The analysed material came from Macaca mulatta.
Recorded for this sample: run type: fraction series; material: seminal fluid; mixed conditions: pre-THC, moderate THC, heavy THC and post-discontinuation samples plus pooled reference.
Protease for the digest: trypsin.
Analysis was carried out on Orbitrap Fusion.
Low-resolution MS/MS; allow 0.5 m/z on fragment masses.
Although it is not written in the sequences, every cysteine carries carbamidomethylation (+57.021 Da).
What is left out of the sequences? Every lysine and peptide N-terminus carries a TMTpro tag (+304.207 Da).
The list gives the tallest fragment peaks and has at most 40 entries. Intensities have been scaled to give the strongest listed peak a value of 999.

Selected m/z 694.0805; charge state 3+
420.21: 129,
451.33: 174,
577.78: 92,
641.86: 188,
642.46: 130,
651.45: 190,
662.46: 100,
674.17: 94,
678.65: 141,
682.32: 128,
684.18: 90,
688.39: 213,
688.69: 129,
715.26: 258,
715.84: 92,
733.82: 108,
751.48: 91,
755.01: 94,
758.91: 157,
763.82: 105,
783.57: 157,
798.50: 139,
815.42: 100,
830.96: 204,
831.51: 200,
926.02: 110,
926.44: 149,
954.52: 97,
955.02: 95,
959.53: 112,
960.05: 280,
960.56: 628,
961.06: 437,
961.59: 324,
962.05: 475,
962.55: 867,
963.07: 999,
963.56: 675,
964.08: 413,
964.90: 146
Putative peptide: DTSKNQFSLK (confident)
Chemical formula: C74[13C]21H157N17[15N]6O27
Error: +2.4 ppm
Explained intensity: 17%
Backbone bonds with an ion: 6 of 9
Precursor neutral mass: 2079.220 Da
Order not fixed by the main ion series: T2-N5
Labelled peaks: 420.21 [b(1)] | 451.33 [y(1)] | 577.78 [b(5)++] | 641.86 [b(6)++] | 651.45 [y(3)] | 688.39 [parent-H2O+++] | 758.91 [b(8)++] | 798.50 [y(4)] | 815.42 [b(9)++] | 830.96 [y(9)++]